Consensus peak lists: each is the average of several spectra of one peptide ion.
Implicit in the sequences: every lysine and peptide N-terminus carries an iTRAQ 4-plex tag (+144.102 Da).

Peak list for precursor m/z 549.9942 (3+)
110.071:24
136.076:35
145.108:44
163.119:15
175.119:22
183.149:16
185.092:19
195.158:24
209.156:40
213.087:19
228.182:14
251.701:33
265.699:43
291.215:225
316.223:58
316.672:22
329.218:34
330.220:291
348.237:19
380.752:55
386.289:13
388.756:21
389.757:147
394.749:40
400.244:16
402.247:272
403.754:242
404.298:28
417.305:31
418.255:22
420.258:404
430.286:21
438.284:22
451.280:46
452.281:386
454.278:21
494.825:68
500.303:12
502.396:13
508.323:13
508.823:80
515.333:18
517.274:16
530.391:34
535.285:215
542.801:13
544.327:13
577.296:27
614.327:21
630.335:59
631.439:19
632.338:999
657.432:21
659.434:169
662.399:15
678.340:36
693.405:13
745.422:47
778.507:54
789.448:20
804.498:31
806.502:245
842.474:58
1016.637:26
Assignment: KIEFPLPDEK
Chance of being right: 0.99
Modifications: only the fixed ones
Theoretical neutral mass: 1646.9609 Da
Bonds covered: 9 of 9
Residues whose order the peaks leave open: none
Ion assignments:
y4: 632.338
y2: 420.258
b5++: 452.281
b3++: 330.220
y2-H2O: 402.247
b4: 806.502
b4++: 403.754
y1: 291.215
y3: 535.285
b3: 659.434
b6++: 508.823
y6: 842.474
a4: 778.507
y5: 745.422
cleaved tag: 145.108
b2++: 265.699
b1++: 209.156
b4-H2O++: 394.749
b2: 530.391
b1: 417.305
b6: 1016.637
y4++: 316.672
y4-H2O: 614.327
internal-PD: 213.087
internal-PD-CO: 185.092
a3: 631.439
y3-H2O: 517.274
a2: 502.396

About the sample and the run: The origin of the sample is Plasmodium falciparum. Note that fragmentation was by HCD.